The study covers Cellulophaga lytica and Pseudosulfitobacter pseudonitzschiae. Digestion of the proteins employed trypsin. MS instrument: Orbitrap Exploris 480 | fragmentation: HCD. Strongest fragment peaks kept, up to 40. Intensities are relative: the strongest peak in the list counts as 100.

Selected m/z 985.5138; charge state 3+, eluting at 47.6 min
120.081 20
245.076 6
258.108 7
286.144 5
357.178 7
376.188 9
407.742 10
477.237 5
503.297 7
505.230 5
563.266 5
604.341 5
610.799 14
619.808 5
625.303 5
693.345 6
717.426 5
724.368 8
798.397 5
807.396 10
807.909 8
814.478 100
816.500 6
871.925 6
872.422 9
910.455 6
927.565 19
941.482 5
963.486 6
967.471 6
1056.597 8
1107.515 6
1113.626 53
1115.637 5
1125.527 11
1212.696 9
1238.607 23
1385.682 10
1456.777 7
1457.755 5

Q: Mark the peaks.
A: 120.081 [Imm-F] | 245.076 [int. DE] | 376.188 [int. FEV] | 407.742 [y7(2+)] | 503.297 [y4] | 505.230 [int. FLDE] | 563.266 [b11(2+)] | 604.341 [y5] | 610.799 [b12-H2O(2+)] | 619.808 [b12(2+)] | 625.303 [b5] | 693.345 [b13(2+)] | 717.426 [y6] | 724.368 [b6] | 798.397 [b15-H2O(2+)] | 807.396 [b15(2+)] | 814.478 [y7] | 871.925 [b16(2+)] | 872.422 [b16(2+) iso1] | 927.565 [y8] | 967.471 [b9] | 1056.597 [y9] | 1107.515 [b11-H2O] | 1113.626 [y10] | 1125.527 [b11] | 1212.696 [y11] | 1238.607 [b12] | 1385.682 [b13] | 1456.777 [y13]

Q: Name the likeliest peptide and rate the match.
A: KGYFEVADGGTIFLDEVGELPLTTQVR (99%)